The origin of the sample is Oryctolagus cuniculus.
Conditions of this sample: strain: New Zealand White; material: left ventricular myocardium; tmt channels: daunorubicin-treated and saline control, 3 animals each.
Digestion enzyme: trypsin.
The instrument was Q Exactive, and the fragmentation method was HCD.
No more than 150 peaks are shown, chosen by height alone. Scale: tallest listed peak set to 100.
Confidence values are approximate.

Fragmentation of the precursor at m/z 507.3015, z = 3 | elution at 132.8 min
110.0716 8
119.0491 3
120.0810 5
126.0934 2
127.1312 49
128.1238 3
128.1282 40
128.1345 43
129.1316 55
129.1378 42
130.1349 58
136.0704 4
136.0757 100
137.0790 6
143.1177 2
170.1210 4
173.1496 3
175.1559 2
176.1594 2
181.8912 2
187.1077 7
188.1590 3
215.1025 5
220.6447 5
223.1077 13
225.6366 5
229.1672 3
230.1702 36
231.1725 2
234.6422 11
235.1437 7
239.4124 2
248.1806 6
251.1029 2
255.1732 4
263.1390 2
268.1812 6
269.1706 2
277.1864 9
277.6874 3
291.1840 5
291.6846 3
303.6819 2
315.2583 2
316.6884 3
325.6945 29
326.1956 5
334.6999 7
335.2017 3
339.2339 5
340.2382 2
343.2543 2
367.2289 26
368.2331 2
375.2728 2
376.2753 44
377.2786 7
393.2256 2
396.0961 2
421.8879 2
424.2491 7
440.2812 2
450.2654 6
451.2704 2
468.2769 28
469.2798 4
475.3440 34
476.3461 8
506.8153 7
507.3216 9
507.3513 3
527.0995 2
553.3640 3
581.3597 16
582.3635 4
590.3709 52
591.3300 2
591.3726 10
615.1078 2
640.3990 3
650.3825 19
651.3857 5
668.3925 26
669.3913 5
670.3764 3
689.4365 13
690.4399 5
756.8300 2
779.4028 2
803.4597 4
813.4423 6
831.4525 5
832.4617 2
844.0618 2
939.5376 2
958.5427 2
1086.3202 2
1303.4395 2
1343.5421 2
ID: (tmt)-HTLSYVDVK(tmt)
ID confidence: 0.99
Could also be: n/a
Chemical formula: C64[13C]8H116N14[15N]2O19; Monoisotopic mass: 1518.8812 Da; Error: +1.0 ppm; Taxon: Oryctolagus cuniculus; Measured neutral mass: 1518.883 Da; Residues whose order the peaks leave open: none
Interpreted peaks: Y immonium 136.08, tag reporter 130.13, tag reporter 129.13, y3 590.37, tag reporter 127.13, y1 376.28, tag reporter 128.13, tag reporter 129.14, tag reporter 128.13, intact tag 230.17, y2 475.34, b4-18^2 325.69, b2 468.28, b4 668.39, b1 367.23, b4-18 650.38, b3 581.36, y4 689.44, internal SY-28 223.11, b2^2 234.64, y3 13C 591.37, y2 13C 476.35, H immonium 110.07, internal YV-28 235.14, internal VD-28 187.11, y1 13C 377.28, b4^2 334.70, b2-18 450.27, Y immonium 13C 137.08, b5-18 813.44, b4-18 13C 651.39, b5 831.45, b2-18^2 225.64, y4 13C 690.44, b3^2 291.18, a1 339.23, internal VD 215.10, b4 13C 669.39, b4-18^2 13C 326.20, b3 13C 582.36, b2 13C 469.28, a5 803.46, tag reporter 128.12, a3 553.36, a4 640.40, b4^2 13C 335.20, b3^2 13C 291.68, b5 13C 832.46, internal SY 251.10, b1 13C 368.23, b2-18 13C 451.27, intact tag 13C 231.17, a2 440.28, y6 939.54, a1 13C 340.24, internal YV 263.14